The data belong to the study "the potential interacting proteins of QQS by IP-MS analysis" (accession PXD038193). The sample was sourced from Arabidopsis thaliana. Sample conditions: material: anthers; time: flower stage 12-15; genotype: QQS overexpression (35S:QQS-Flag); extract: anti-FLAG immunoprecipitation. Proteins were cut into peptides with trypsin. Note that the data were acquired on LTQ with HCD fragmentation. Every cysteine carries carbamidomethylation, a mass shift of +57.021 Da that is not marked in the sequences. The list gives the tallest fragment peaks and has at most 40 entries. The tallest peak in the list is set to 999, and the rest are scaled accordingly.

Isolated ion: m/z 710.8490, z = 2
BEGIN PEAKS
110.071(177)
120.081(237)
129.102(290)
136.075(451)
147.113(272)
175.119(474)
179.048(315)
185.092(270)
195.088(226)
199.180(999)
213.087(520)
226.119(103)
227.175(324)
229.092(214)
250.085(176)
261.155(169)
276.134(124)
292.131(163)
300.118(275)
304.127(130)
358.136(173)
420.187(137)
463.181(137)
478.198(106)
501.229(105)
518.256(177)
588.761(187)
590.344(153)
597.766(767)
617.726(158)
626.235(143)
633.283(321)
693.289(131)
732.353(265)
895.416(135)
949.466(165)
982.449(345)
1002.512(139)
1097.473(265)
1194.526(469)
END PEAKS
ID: ILPDSYVDQENK, 0.99
Formula: C62H97N15O23; Cleavages seen: 9 of 11; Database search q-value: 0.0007; Precursor neutral mass: 1419.683 Da; Specificity: one end was not made by the enzyme
Fragment annotation: 129.102 (y1-H2O), 136.075 (Imm-Y), 147.113 (y1), 185.092 (PD-CO internal), 199.180 (a2), 213.087 (PD internal), 227.175 (b2), 261.155 (y2), 300.118 (PDS internal), 463.181 (PDSY internal), 501.229 (y4-NH3), 518.256 (y4), 588.761 (y10-H2O++), 597.766 (y10++), 633.283 (y5), 732.353 (y6), 895.416 (y7), 982.449 (y8), 1097.473 (y9), 1194.526 (y10)